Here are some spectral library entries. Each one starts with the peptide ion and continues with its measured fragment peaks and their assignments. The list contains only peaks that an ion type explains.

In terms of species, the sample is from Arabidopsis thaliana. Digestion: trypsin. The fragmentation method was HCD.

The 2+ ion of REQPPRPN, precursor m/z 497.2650
112.086[3] immonium R-17 | 213.086[5] y2-17 | 230.113[14] y2 | 256.135[2] b4(2+) | 269.124[4] b2-17 |
286.150[4] b2 | 369.186[2] y3-17 | 374.199[6] b6-17(2+) | 382.712[17] b6(2+) | 386.213[4] y3 |
397.184[4] b3-17 | 414.209[16] b3 | 431.238[4] b7(2+) | 488.751[100] precursor-17(2+) | 511.260[2] b4 |
563.293[7] y5-17 | 580.319[9] y5 | 608.318[3] b5 | 691.351[5] y6-17 | 708.378[3] y6 |
747.386[13] b6-17 | 820.395[3] y7-17 | 837.423[5] y7
Certainty: 0.99

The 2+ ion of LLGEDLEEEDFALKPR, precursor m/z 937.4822
159.076[3] int GE-28 | 175.119[13] y1 | 187.071[8] int GE | 199.180[53] a2 | 201.123[7] int DL-28 |
215.139[3] int LE-28 | 227.175[22] b2 | 229.118[4] int DL | 243.134[5] int LE | 245.075[3] int ED |
259.092[4] int EE | 272.171[45] y2 | 284.197[16] b3 | 300.156[8] int LGE | 302.099[28] int GED |
340.150[4] int EDL-18 | 358.163[5] int EDL | 400.267[28] y3 | 413.239[4] b4 | 415.182[21] int LGED |
500.273[9] a5 | 510.257[8] b5-18 | 513.352[13] y4 | 528.267[14] b5 | 584.389[20] y5 |
673.854[5] y11(2+) | 731.456[54] y6 | 795.885[5] y13(2+) | 824.400[9] y14(2+) | 846.483[34] y7 |
880.945[8] y15(2+) | 881.431[6] b8-18 | 957.510[5] y8-18 | 975.525[47] y8 | 1086.558[11] y9-18 |
1104.566[95] y9 | 1215.599[17] y10-18 | 1233.608[100] y10 | 1346.692[42] y11 | 1461.718[51] y12 |
1590.755[7] y13 | 1630.749[8] y14-17 | 1647.780[66] y14
Certainty: 0.99

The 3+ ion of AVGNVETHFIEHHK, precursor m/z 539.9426
143.118[100] a2 | 147.112[11] y1 | 171.113[19] b2 | 172.071[27] int GN | 239.115[4] int TH |
266.161[15] y2-18 | 271.140[15] int VGN | 275.126[11] int HH | 284.172[28] y2 | 421.229[13] y3 |
469.221[4] b9-18(2+) | 474.248[6] y7(2+) | 499.267[5] int THFI | 524.766[7] y8(2+) | 532.266[5] y4-18 |
550.275[12] y4 | 580.288[5] y9-18(2+) | 589.284[6] y9(2+) | 663.356[12] y5 | 715.355[6] y12-18(2+) |
715.856[8] y12-17(2+) | 724.358[19] y12(2+) | 810.423[27] y6 | 929.461[4] y7-18 | 947.486[14] y7 |
1048.530[17] y8 | 1159.563[7] y9-18 | 1177.565[10] y9
Certainty: 0.99

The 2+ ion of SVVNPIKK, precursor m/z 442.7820
129.102[31] y1-18 | 130.087[6] y1-17 | 147.113[10] y1 | 159.113[100] a2 | 169.098[3] b2-18 |
187.108[30] b2 | 257.198[4] y2-18 | 275.209[20] y2 | 311.173[8] int VNP | 325.189[10] int NPI |
339.241[12] int PIK | 424.257[5] int VNPI | 485.348[36] y4 | 582.367[4] y5-17 | 599.392[15] y5 |
610.365[3] b6 | 698.463[23] y6
Certainty: 0.98

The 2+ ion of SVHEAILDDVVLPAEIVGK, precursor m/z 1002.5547
169.097[13] b2-18 | 204.134[28] y2 | 298.140[52] int PAE | 303.203[27] y3 | 306.156[30] b3-18 |
314.173[12] int EAI | 320.137[10] int HEA-18 | 324.167[45] b3 | 338.147[14] int HEA | 411.224[43] int LPAE |
416.290[14] y4 | 429.198[14] int DDVV | 451.231[14] int HEAI | 453.210[67] b4 | 510.296[25] int PAEIV |
524.247[100] b5 | 545.330[12] y5 | 609.338[16] a6 | 637.331[54] b6 | 713.420[96] y7 |
750.415[18] b7 | 826.509[35] y8 | 865.442[11] b8 | 980.465[47] b9 | 1079.531[42] b10 |
1139.676[11] y11 | 1178.598[44] b11 | 1254.686[17] y12 | 1291.680[31] b12 | 1367.774[24] y13 |
1551.890[11] y15
Certainty: 0.99